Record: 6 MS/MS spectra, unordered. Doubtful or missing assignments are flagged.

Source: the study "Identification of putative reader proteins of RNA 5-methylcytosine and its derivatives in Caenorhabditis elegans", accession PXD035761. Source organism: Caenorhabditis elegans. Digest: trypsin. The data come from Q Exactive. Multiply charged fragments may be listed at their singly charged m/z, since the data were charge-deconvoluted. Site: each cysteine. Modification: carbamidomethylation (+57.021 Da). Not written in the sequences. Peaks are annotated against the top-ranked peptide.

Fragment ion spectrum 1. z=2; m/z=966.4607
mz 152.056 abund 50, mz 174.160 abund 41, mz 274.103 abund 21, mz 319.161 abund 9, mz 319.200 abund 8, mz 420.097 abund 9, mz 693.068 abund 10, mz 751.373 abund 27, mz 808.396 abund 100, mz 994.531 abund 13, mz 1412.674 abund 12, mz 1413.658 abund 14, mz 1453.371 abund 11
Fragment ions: b3 274.103, y7 751.373, y8 808.396, y13 1412.674
Leading candidate: GTDVFTFENIGPGTYSAR
How sure: possible, 60%
Not ruled out: other [possible, 40%]

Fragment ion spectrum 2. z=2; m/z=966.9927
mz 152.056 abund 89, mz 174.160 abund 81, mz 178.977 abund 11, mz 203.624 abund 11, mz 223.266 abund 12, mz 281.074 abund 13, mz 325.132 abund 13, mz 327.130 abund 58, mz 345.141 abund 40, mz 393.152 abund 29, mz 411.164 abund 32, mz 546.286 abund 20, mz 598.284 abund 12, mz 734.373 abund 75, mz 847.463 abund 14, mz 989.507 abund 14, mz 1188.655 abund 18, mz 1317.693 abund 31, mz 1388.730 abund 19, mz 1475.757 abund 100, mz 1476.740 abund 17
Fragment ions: b3-H2O 327.130, b3 345.141, y5 546.286, b6-H2O 598.284, y7 734.373, y8 847.463, y11 1188.655, y12 1317.693, y13 1388.730, y14 1475.757
Leading candidate: ESQISAEIDLLSTGNVEK
How sure: probable, 90%
Precursor error: +1.1 ppm
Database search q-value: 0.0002
Protein: AP-2 complex subunit mu (dpy-23, P35603)

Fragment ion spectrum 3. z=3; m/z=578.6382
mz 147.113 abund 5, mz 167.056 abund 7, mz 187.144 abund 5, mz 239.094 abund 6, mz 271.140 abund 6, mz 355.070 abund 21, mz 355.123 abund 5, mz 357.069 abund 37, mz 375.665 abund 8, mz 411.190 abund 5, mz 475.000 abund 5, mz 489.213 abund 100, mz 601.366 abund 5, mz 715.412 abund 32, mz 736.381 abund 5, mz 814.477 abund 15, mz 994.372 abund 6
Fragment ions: y1 147.113, int(AAQ) 271.140, y6 601.366, y7 715.412, y8 814.477
Leading candidate: LCGSGFQAVVNAAQAIK
How sure: probable, 90%
Precursor error: -0.2 ppm
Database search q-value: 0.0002
Protein: 3-ketoacyl-CoA thiolase, mitochondrial (acaa-2, O45552)

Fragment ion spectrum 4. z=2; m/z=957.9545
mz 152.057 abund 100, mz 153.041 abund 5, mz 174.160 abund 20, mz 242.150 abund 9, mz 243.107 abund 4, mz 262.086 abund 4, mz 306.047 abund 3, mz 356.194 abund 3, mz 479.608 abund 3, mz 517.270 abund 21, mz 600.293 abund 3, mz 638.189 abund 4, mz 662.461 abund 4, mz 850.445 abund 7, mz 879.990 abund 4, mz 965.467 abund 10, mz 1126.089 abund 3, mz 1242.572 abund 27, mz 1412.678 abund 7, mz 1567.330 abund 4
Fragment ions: b2 242.150, b3 356.194, y5 517.270, y8 850.445, y9 965.467, y11 1242.572, y13 1412.678
Leading candidate: LQNM[Oxidation]GINYDFSVSGTPR
How sure: probable, 90%
Precursor error: +0.1 ppm
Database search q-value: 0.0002
Protein: RRM domain-containing protein (nifk-1, Q22135)

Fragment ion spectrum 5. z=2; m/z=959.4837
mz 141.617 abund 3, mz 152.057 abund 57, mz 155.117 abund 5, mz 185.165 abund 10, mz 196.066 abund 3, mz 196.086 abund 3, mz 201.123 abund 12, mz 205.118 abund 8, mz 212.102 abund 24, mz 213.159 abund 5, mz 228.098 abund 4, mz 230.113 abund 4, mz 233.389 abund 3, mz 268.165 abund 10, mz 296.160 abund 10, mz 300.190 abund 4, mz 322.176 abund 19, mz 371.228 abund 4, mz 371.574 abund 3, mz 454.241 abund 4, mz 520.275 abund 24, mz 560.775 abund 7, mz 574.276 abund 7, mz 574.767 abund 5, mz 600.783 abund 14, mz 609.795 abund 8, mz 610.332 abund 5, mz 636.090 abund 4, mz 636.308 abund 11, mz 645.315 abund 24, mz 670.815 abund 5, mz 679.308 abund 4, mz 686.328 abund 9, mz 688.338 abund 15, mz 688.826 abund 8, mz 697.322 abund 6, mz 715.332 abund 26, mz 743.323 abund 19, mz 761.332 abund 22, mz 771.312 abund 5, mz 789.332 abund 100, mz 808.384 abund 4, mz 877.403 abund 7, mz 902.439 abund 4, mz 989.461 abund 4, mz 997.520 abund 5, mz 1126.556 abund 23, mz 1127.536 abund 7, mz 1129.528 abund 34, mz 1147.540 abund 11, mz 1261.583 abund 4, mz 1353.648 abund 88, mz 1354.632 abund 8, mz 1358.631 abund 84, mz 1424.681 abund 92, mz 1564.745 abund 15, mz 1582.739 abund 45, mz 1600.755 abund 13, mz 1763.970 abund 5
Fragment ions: y2 205.118, int(GTA-H2O) 212.102, int(GTA) 230.113, int(PPT) 296.160, y3-H2O 300.190, b3 322.176, int(ASLV) 371.228, b5 520.275, int(PPTWK) 610.332, b12 2+ 686.328, b6-H2O 688.338, b8 997.520, b9 1126.556, b12-H2O 1353.648, b12-NH3 1354.632, b13-H2O 1424.681, b15-H2O 1582.739, b15 1600.755
Leading candidate: [Gln->pyro-Glu]-QLPPTWKYESGTAASLVS
How sure: probable, 90%
Precursor error: +0.4 ppm
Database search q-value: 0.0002
Protein: Small ribosomal subunit protein uS15 (rps-13, P51404)

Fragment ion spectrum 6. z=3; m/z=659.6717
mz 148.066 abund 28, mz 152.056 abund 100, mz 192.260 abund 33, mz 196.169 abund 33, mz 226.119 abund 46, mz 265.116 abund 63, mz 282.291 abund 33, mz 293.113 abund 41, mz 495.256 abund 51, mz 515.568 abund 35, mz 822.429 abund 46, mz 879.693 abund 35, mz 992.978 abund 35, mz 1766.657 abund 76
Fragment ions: a2 265.116, b2 293.113, y4 495.256, y7 822.429
Leading candidate: YELVVPQYYVVENFSK
How sure: possible, 60%
Not ruled out: other [possible, 40%]